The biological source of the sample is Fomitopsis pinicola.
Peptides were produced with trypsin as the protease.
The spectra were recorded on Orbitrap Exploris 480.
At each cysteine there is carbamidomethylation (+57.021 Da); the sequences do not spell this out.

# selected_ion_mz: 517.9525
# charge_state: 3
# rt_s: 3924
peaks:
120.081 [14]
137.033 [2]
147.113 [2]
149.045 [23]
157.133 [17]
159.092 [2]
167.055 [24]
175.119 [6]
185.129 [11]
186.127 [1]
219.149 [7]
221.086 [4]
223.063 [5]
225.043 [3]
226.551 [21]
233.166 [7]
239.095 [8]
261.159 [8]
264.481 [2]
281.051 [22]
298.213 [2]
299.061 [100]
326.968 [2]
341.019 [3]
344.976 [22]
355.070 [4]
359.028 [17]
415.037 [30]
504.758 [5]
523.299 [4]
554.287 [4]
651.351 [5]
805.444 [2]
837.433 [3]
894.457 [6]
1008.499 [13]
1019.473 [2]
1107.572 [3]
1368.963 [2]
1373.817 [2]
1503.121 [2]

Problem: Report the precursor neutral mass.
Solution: M = (m/z − 1.00728) × 3 = 1550.836 Da.

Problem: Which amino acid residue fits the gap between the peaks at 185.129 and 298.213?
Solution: Gap of 113.084 observed, consistent with residue mass 113.084 for leucine or isoleucine (L/I).

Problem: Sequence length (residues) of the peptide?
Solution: It contains 13 residues.

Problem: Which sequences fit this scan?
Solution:
  ALLFVNGWQYGKR - 0.99

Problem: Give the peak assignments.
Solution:
m/z 120.081: immonium F
m/z 157.133: a2
m/z 159.092: immonium W
m/z 175.119: y1
m/z 185.129: b2
m/z 298.213: b3
m/z 504.758: y8++
m/z 523.299: y4
m/z 554.287: y9++
m/z 651.351: y5
m/z 837.433: y6
m/z 894.457: y7
m/z 1008.499: y8
m/z 1107.572: y9

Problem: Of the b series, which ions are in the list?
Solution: b2 and b3.

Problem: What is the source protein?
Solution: beta-galactosidase (FOMPIDRAFT_1152995, S8EYH2, Fomitopsis schrenkii), residues 934 to 946.

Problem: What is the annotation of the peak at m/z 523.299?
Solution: The signal at m/z 523.299 corresponds to y4, namely the last 4 residues (YGKR), charge 1+.

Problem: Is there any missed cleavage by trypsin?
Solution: 1 in total, after K12.